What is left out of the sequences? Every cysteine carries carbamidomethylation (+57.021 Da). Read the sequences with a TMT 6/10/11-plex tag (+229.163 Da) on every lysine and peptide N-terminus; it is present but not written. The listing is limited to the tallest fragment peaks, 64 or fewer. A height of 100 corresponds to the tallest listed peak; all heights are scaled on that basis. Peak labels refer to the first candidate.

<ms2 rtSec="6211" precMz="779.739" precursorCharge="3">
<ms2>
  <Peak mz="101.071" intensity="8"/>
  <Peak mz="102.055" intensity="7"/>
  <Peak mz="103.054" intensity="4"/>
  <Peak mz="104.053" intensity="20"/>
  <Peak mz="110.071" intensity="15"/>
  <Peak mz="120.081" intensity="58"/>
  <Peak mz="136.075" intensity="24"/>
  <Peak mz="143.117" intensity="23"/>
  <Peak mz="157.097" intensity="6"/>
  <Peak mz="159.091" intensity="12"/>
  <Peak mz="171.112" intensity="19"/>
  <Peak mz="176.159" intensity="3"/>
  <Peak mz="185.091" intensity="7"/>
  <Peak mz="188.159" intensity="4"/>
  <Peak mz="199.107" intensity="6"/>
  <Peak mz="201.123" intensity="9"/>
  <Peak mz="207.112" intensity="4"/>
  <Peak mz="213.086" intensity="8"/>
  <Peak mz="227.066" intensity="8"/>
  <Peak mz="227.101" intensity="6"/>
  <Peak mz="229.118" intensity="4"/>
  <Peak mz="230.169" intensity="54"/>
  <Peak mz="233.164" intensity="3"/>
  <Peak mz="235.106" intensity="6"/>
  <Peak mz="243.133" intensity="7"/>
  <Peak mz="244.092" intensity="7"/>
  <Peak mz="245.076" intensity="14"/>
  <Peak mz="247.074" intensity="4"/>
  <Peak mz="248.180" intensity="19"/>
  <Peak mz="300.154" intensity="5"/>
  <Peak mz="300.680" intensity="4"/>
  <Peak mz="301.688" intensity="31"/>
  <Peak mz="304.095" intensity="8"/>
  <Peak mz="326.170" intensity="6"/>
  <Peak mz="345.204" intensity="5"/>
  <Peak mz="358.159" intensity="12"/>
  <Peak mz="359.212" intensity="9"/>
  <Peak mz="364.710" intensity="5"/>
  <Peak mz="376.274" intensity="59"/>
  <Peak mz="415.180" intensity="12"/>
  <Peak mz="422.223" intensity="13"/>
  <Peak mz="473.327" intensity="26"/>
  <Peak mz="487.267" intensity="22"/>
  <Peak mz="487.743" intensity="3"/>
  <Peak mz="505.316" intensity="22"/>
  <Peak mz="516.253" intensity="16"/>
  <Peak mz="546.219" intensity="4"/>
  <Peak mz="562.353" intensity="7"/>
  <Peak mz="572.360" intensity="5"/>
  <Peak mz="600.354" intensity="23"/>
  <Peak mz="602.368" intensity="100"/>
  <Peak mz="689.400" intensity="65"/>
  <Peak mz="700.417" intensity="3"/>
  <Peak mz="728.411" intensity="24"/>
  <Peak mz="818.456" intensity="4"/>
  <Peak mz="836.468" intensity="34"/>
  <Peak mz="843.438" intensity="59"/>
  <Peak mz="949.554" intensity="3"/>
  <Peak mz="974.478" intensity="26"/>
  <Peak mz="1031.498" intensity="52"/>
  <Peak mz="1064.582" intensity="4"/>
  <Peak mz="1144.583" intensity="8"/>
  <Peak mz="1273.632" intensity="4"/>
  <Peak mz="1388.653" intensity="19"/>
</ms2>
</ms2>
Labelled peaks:
- 376.27: y1
- 505.32: y2
- 602.37: y3
- 301.69: y3(2+)
- 689.40: y4
- 345.20: y4(2+)
- 836.47: y5
- 949.55: y6
- 1064.58: y7
- 359.21: b1
- 487.27: b2
- 600.35: b3
- 728.41: b4
- 843.44: b5
- 974.48: b6
- 1031.50: b7
- 1144.58: b8
- 1273.63: b9
- 1388.65: b10
- 818.46: y5-H2O
- 572.36: a3
- 700.42: a4
- 143.12: internal GL-CO
- 157.10: internal SP-CO
- 171.11: internal GL
- 185.09: internal SP
- 199.11: internal PE-CO
- 201.12: internal DL-CO
- 207.11: internal FS-CO
- 227.07: internal ED-H2O
- 227.10: internal PE
- 229.12: internal DL
- 235.11: internal FS
- 243.13: internal LE
- 244.09: internal QD
- 245.08: internal ED
- 247.07: internal DM
- 300.15: internal GLE
- 304.10: internal DMG
- 358.16: internal LED
- 415.18: internal GLED
- 101.07: immonium Q
- 102.06: immonium E
- 104.05: immonium M
- 120.08: immonium F
- 230.17: whole tag
First choice: EQLQDMGLEDLFSPEK
Certainty: 99%
Formula: C97[13C]8H167N21[15N]2O34S
Calculated mass: 2336.1976 Da
Bonds covered: 15 of 15
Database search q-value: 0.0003
From protein: Antithrombin-III (SERPINC1, P41361)
Organism: Bos taurus
Stretches of unproven order: none

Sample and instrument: The sample analysed here came from Bos taurus. BCA protein assay; 35 µg protein reduced (DTT), alkylated (IAA), acetone-precipitated, trypsin-digested; TMT sixplex labelling with pooled internal standard; DDA LC-MS/MS on Q Exactive. Sample conditions: material: serum. The proteins were cleaved with trypsin. Instrument used: Q Exactive.